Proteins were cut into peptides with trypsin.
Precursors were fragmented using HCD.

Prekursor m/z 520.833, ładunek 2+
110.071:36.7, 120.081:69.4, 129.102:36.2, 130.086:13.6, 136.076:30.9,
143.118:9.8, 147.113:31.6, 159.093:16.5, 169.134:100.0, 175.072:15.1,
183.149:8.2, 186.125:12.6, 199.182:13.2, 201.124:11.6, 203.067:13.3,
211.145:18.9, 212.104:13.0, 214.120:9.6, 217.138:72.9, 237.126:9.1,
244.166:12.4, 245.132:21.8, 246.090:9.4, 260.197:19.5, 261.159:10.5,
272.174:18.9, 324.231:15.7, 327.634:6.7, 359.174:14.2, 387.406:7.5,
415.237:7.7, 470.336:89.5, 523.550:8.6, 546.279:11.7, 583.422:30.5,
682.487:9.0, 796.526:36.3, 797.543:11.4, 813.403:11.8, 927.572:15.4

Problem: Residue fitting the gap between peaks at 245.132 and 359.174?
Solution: A residue mass of 114.043, that of asparagine (N), matches the observed gap of 114.042.

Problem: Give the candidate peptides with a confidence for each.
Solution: LMNVIPLIK (confidence 99%)

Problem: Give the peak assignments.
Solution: y4 at 470.336; a2 at 217.138; y7 at 796.526; y1-H2O at 129.102; y1 at 147.113; y5 at 583.422; b2 at 245.132; y2 at 260.197; int(IPL) at 324.231; y8 at 927.572; b3 at 359.174; y1-NH3 at 130.086; y6 at 682.487